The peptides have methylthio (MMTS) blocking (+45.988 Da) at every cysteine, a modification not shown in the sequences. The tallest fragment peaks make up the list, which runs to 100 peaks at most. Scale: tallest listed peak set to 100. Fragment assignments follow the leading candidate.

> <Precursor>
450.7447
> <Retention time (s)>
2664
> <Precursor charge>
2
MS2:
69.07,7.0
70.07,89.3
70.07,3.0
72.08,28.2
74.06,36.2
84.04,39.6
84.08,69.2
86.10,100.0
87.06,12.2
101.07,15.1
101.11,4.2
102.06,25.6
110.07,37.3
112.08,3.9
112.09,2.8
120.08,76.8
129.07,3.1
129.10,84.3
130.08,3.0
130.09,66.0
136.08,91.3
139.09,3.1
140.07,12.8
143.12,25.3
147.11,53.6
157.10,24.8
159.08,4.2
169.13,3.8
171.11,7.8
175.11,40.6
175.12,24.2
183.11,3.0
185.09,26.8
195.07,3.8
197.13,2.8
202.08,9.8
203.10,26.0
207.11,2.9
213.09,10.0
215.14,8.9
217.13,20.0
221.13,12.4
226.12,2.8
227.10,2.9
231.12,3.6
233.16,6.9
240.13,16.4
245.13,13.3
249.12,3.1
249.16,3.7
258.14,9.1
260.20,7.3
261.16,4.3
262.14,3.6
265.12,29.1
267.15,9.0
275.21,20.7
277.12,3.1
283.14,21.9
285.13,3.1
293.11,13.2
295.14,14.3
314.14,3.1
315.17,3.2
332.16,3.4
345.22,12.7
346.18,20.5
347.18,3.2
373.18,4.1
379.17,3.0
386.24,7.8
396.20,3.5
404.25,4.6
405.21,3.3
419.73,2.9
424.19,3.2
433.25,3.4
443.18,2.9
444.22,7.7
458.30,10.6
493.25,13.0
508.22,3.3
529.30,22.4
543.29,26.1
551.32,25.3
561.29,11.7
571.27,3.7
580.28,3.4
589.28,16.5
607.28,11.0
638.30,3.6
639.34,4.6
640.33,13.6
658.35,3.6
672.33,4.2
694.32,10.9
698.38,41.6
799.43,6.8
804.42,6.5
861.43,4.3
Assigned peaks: 74.06 is a1; 84.04 is E-H2O immonium; 84.08 is K-NH3 immonium; 101.11 is K immonium; 102.06 is E immonium; 120.08 is F immonium; 129.10 is y1-H2O; 130.09 is y1-NH3; 147.11 is y1; 175.11 is a2; 185.09 is b2-H2O; 203.10 is b2; 275.21 is y2; 332.16 is b3-H2O; 386.24 is y3-H2O; 404.25 is y3; 405.21 is int(FEK); 424.19 is int(FFE); 551.32 is y4; 698.38 is y5; 799.43 is y6
Ranked matches:
1) TTFFEKK	99%
PTMs: none; Molecular formula: C43H65N9O12; Precursor mass error: -0.5 ppm; Explained intensity: 40%; Cleavages seen: 6 of 6; Source protein: Ribonucleoside-diphosphate reductase small chain 2 (RNR4, P49723); Observed mass: 899.475 Da

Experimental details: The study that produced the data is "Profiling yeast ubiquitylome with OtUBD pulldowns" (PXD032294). The analysed material came from Saccharomyces cerevisiae. Recorded for this sample: material: whole cell lysate, affinity pulldown eluate; medium: YPD; time: mid-exponential phase. Proteolytic enzyme: trypsin. Measured on Q Exactive.